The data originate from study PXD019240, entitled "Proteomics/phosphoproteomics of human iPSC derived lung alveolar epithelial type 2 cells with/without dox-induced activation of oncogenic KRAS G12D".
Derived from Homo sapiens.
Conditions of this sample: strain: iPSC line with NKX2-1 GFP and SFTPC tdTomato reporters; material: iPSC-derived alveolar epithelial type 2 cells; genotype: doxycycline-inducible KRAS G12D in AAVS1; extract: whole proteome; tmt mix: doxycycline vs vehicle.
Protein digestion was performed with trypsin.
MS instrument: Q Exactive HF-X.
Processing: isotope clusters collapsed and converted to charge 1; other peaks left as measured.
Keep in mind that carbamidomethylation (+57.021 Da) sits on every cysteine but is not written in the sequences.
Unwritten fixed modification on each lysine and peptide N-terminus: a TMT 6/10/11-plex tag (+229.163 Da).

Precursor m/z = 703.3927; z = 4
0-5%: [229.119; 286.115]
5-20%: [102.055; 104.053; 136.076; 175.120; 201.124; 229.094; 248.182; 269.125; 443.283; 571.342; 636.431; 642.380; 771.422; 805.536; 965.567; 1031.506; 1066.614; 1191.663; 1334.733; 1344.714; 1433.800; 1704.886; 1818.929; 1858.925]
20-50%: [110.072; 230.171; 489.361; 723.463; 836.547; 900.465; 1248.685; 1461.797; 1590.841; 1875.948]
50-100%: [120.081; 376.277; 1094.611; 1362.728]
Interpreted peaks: {"y1 +K": 376.28, "y2 +I": 489.36, "y3 +F": 636.43, "y4 +S": 723.46, "y5 +L": 836.55, "b3 +KAF": 805.54, "b4 +C": 965.57, "b5 +E": 1094.61, "b6 +P": 1191.66, "b7 +G": 1248.69, "b8 +N": 1362.73, "b9 +V": 1461.80, "b10 +E": 1590.84, "b11 +N": 1704.89, "b12 +N": 1818.93, "b13 +G": 1875.95, "b8-H2O": 1344.71, "b13-NH3": 1858.93, "a5": 1066.61, "a8": 1334.73, "a9": 1433.80, "LS internal": 201.12, "NN internal": 229.09, "VE internal": 229.12, "PGN internal": 269.13, "NNG internal": 286.12, "immonium E": 102.06, "immonium F": 120.08, "cleaved tag": 230.17}
Peptide: KAFCEPGNVENNGVLSFIK
Certainty: near certain
Mods: only the fixed ones
Monoisotopic mass: 2809.5405 Da
Mass error: +0.4 ppm
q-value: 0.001
From protein: Tyrosine--tRNA ligase, cytoplasmic (YARS1, P54577)
Protein positions: 247-265
Species: Homo sapiens